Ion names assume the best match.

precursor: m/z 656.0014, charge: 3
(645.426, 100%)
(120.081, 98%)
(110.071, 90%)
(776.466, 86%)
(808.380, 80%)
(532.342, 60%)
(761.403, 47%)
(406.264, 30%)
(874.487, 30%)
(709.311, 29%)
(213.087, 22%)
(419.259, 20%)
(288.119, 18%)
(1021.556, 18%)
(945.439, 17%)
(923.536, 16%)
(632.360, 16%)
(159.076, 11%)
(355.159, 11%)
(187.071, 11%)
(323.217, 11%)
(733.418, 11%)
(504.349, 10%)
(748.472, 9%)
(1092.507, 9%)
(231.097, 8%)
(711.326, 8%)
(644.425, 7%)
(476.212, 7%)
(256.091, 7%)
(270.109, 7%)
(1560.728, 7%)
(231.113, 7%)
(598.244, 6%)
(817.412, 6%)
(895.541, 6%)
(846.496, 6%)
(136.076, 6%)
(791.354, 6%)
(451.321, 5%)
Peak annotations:
598.244	y6+
711.326	y7+ +L
808.380	y8+ +P
945.439	y9+ +H
1092.507	y10+ +F
1560.728	y14+
406.264	b1+ +[TMTpro]-T
632.360	b3+ +PE
761.403	b4+ +E
874.487	b5+ +L
1021.556	b6+ +F
817.412	b12++
791.354	y8-NH3+
476.212	internal-PLGAD[Cation:Na]
110.071	imm. H
120.081	imm. F
Candidate sequences:
- [TMTpro]-TPEELFHPLGADSQV, carrying a sodium ion in place of a proton (+21.982 Da) at an undetermined site, probability 0.90
Species: Homo sapiens; Precursor neutral mass: 1964.982 Da

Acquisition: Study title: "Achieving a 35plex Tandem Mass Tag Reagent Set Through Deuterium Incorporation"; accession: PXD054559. The specimen is from Homo sapiens. Sample details: material: cells. The digest was prepared with trypsin. Fragmentation was done with HCD.